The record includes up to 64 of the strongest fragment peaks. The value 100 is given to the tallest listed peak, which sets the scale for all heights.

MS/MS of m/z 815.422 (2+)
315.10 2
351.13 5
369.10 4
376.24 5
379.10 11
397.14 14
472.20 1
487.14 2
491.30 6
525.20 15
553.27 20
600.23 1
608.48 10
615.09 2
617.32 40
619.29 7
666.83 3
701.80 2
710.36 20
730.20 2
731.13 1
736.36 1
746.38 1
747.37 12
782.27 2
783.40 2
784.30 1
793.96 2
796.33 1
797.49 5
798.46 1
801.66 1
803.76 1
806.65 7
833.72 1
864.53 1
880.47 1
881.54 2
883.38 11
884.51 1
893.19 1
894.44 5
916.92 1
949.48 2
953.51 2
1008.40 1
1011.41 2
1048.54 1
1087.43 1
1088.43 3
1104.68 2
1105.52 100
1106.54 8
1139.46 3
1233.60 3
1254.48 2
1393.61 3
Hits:
  HVMDVVDEELSK(tmt), probability 0.60
  none of these, probability 0.40
Fragment ions:
- y1, 376.24
- y7++, 525.20
- y10, 1393.61
- y11++, 747.37
- b11, 1254.48
- b3-NH3, 351.13
- a10, 1139.46
- precursor-H2O++, 806.65

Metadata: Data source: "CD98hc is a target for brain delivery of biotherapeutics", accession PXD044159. Organism of origin: Homo sapiens. Enzyme: trypsin. The mass spectrometer used was Orbitrap Fusion, with CID as the fragmentation method. MS2 resolution: low (0.5 m/z tolerance).